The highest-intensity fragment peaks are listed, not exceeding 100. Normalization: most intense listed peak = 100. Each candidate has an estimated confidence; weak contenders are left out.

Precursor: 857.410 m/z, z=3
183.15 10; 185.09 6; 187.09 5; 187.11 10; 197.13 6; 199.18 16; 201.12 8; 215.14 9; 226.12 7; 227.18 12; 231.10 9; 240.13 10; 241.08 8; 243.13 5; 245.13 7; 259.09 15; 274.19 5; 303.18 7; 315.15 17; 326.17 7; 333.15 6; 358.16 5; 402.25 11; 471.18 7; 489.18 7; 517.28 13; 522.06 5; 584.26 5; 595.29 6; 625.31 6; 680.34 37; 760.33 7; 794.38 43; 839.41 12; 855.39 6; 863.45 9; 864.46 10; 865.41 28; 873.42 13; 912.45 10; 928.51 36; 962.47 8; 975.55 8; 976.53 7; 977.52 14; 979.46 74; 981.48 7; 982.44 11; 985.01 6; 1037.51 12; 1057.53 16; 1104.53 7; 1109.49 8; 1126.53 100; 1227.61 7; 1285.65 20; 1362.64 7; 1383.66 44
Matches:
1. ETEEITGLWQGSLFNANYDVQR (prob. 99%)
Molecular formula: C113H168N30O39 | Calculated mass: 2569.2085 Da | Matched intensity: 59% | Cleavages seen: 13 of 21 | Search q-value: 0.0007 | Protein match: LRP chaperone MESD (mesd, A1L243) | Residues: 108-129 | Observed mass: 2569.208 Da
Annotation:
y9 1126.53
y8 979.46
y12 1383.66
y6 794.38
y5 680.34
y7 865.41
internal WQ 315.15
internal EE 259.09
b8 873.42
y4 517.28
y3 402.25
b2 231.10
internal IT 215.14
internal SL 201.12
internal EE-H2O 241.08
y9-NH3 1109.49
b7 760.33
b4 489.18
b4-H2O 471.18
y2 303.18
internal IT-H2O 197.13
internal EI 243.13
b5-H2O 584.26

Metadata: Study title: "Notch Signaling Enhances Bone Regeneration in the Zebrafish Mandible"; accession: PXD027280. Organism of origin: Danio rerio. Homogenized mandible tissue protein (200 µg) digested by FASP with LysC and trypsin, C18 desalted; nanoUPLC 180 min reversed-phase gradient on Q Exactive HF, positive ESI, Top15 data-dependent HCD. Recorded for this sample: material: regenerating mandible tissue. Protease for the digest: trypsin. Measurements were performed with Q Exactive HF as the instrument. Fragments with a clear isotope pattern were recalculated as singly charged ions.